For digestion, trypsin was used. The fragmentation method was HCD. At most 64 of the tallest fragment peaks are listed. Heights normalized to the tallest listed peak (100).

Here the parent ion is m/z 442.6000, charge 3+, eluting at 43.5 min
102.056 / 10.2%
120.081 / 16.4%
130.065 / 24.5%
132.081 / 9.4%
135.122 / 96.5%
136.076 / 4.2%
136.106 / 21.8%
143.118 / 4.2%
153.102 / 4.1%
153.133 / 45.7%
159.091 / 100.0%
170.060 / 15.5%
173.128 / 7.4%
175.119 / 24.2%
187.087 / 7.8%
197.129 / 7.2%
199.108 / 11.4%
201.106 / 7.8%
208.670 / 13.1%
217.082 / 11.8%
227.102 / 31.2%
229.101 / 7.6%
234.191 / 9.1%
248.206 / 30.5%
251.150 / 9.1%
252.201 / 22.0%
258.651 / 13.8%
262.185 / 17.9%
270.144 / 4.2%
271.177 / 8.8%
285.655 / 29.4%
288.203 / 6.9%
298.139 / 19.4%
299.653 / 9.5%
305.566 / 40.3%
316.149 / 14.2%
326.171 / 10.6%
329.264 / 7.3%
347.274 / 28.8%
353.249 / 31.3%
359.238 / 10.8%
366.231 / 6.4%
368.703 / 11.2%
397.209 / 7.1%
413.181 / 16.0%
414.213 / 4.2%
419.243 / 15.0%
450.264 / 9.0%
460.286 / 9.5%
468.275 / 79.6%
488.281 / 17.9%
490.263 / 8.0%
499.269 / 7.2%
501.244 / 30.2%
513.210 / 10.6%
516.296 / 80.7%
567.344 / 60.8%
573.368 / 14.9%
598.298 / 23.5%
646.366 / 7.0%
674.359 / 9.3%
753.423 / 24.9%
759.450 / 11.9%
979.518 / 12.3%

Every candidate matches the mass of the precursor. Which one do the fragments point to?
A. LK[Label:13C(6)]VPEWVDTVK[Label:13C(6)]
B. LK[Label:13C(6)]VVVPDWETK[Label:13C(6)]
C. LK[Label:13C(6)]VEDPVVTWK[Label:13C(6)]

A fits best. Per candidate, the matched b and y ions number 12 for A, 5 for B and 5 for C.

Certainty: 0.99
Ion assignments: 102.056 is Imm-E | 135.122 is y(1)-H2O | 136.106 is y(1)-NH3 | 153.133 is y(1) | 159.091 is Imm-W | 197.129 is int(VP) | 199.108 is int(PE-CO) | 217.082 is int(DT) | 227.102 is int(PE) | 234.191 is y(2)-H2O | 248.206 is b(2) | 252.201 is y(2) | 298.139 is int(VDT-H2O) | 316.149 is int(VDT) | 326.171 is int(VPE) | 329.264 is b(3)-H2O | 347.274 is b(3) | 353.249 is y(3) | 368.703 is y(6)-NH3^2 | 413.181 is int(PEW) | 450.264 is y(4)-H2O | 460.286 is int(K[Label:13C(6)]VPE) | 468.275 is y(4) | 490.263 is y(8)^2 | 567.344 is y(5) | 573.368 is b(5) | 753.423 is y(6) | 759.450 is b(6) | 979.518 is y(8)